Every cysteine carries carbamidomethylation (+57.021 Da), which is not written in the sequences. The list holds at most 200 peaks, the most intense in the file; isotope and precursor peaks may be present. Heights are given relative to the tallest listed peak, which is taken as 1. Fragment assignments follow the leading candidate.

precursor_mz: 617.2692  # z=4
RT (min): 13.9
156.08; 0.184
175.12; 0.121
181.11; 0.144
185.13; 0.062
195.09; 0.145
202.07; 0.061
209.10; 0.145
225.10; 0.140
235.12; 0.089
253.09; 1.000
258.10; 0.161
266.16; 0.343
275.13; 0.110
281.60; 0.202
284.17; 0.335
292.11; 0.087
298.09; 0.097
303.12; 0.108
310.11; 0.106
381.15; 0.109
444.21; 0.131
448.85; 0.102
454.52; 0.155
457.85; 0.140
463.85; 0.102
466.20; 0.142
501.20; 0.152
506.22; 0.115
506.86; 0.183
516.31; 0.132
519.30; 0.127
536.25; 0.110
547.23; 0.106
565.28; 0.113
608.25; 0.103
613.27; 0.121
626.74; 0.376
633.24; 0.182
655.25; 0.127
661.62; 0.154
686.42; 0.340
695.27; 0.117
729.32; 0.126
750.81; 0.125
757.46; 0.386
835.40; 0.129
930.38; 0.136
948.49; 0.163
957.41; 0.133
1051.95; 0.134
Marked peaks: a2 (225.10); b2 (253.09); y2-H2O (266.16); y2 (284.17); b3-H2O (292.11); b3 (310.11); b12(3+) (463.85); b13(3+) (506.86); y4 (536.25); b11(2+) (626.74); b6 (633.24); b12(2+) (695.27); y7 (835.40); y8 (948.49)
First choice: HDGEGHTHEHDHELALDHDHK [0.90]
Modified residues: none
Formula: C102H144N36O37
Calculated monoisotopic mass: 2465.0493 Da
Intensity explained: 40%
Bond coverage: 9 of 20
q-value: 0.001
Protein: Fetuin B (fetub, A0A1S3KK24)
Protein's organism: Salmo salar

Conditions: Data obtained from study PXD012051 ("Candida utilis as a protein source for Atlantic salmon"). The sample originates from Salmo salar. Conditions of this sample: material: blood plasma. Proteins were proteolysed with trypsin. MS instrument: Q Exactive.